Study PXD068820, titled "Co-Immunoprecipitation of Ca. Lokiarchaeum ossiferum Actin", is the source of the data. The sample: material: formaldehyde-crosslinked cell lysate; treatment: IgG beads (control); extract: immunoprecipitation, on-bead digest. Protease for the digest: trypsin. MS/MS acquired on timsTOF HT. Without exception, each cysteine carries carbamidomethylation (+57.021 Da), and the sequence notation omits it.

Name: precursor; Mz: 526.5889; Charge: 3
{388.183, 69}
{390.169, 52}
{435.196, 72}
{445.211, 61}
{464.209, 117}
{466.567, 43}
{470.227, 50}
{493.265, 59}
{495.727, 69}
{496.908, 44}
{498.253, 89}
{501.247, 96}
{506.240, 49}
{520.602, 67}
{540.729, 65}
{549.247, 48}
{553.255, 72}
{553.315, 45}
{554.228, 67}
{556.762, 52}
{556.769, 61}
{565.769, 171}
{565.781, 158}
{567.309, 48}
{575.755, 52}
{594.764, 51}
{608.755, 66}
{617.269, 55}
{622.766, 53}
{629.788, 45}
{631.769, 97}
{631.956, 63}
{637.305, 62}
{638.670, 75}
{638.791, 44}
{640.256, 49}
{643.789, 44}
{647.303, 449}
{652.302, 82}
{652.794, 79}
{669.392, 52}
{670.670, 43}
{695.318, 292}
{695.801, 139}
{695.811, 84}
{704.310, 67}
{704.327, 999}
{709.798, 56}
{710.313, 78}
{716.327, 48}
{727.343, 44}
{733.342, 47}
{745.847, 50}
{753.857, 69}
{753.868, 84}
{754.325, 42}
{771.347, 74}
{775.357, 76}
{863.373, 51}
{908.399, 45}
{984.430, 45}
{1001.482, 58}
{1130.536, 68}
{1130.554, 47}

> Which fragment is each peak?
y8++ = 501.247 | y9-H2O++ = 556.769 | y9++ = 565.769 | y5 = 637.305 | y10-NH3++ = 638.791 | y10++ = 647.303 | y11-H2O++ = 695.318 | y11-NH3++ = 695.811 | y11++ = 704.327 | b12++ = 716.327 | y12++ = 753.857 | y8 = 1001.482 | y9 = 1130.536

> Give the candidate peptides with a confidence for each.
AVNYELNHHSHEK - very high, 99%

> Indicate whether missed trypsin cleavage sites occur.
Count: 0.

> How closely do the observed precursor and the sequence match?
The theoretical value, m/z 526.5867, yields a relative error of +4.2 ppm.

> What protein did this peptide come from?
H(2):CoB-CoM heterodisulfide,ferredoxin reductase subunit B (NEF87_003525, A0ABY6HV07), residues 92 to 104.